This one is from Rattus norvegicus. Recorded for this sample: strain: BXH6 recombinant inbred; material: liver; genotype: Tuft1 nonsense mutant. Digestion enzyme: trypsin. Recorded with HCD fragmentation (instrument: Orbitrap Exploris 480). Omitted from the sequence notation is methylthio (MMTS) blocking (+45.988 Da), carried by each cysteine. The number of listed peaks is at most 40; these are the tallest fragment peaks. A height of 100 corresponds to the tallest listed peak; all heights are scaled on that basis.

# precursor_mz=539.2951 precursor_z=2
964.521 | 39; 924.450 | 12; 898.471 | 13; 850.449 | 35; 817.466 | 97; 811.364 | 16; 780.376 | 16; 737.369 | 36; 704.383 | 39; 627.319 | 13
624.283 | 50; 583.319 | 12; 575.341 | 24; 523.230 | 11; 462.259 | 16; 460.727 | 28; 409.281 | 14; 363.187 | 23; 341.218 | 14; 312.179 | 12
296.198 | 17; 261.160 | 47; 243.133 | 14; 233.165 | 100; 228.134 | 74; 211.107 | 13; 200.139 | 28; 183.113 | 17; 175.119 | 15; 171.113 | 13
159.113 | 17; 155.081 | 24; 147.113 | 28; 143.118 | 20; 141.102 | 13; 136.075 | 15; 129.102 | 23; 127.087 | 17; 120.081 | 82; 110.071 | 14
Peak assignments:
228.134  b2
624.283  y5
737.369  y6
850.449  y7
200.139  a2
147.113  y1
129.102  y1-H2O
341.218  b3
211.107  b2-NH3
523.230  y4
Putative peptide: LNLLTCQVK
Conf.: secure
Precursor mass error: +3.2 ppm
Intensity explained: 28%
Cleavages seen: 5 of 8
Neutral mass: 1076.576 Da
Residues the ladder does not order: L1-N2, C6-V8